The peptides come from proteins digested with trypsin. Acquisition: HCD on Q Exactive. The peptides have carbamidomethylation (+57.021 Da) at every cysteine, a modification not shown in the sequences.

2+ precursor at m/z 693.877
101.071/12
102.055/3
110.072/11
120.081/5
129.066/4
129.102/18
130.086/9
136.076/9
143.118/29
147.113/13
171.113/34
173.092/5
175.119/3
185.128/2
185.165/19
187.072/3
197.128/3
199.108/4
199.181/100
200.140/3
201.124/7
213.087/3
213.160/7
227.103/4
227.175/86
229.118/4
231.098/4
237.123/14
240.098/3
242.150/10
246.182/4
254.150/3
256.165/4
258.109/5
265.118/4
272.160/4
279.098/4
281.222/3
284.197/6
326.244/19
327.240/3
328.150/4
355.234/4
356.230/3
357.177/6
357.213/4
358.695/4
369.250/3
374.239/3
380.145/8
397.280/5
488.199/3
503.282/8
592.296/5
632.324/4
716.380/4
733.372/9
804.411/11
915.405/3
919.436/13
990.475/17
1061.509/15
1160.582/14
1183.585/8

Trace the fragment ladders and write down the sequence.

Precursor m/z 693.877 at 2+ works out to 1385.739 Da neutral mass.

y series | from C-terminus | start H2O + H+ (19.018):
y1 147.113: +128.095 = K
y2 246.182: +99.069 = V
y3 374.239: +128.057 = Q
y4 503.282: +129.043 = E
y5 632.324: +129.042 = E
y6 733.372: +101.048 = T
y7 804.411: +71.039 = A
y8 919.436: +115.025 = D
y9 990.475: +71.039 = A
y10 1061.509: +71.034 = A
y11 1160.582: +99.073 = V
Whole peptide (MH+) minus the last y ion: 226.16 = a gap consistent with L/I + L/I

The b series goes from the N-terminus, and its starting value is a proton (1.007):
b2 227.175: +226.168 = a gap consistent with L/I + L/I
b3 326.244: +99.069 = V
b4 397.280: +71.036 = A

So far the sequence reads [226.168 Da]VAADATEEQVK, with masses in place of the unread parts.

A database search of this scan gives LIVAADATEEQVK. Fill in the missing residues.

226.168: LI, 226.168 by calculation
Calculated mass 1385.740 Da; observed 1385.739 Da.

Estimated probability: 99%
Identified fragments:
m/z 101.071: imm Q
m/z 102.055: imm E
m/z 129.102: y1-H2O
m/z 130.086: y1-NH3
m/z 143.118: VA-CO internal
m/z 147.113: y1
m/z 171.113: VA internal
m/z 173.092: AT internal
m/z 185.165: IV-CO internal
m/z 187.072: AD internal
m/z 199.181: a2
m/z 213.087: TE-H2O internal
m/z 213.160: IV internal
m/z 227.175: b2
m/z 231.098: TE internal
m/z 240.098: EQ-H2O internal
m/z 242.150: VAA internal
m/z 246.182: y2
m/z 258.109: EQ internal
m/z 284.197: IVA internal
m/z 326.244: b3
m/z 355.234: IVAA internal
m/z 356.230: y3-H2O
m/z 357.177: EQV internal
m/z 357.213: y3-NH3
m/z 374.239: y3
m/z 397.280: b4
m/z 488.199: TEEQ internal
m/z 503.282: y4
m/z 632.324: y5
m/z 733.372: y6
m/z 804.411: y7
m/z 919.436: y8
m/z 990.475: y9
m/z 1061.509: y10
m/z 1160.582: y11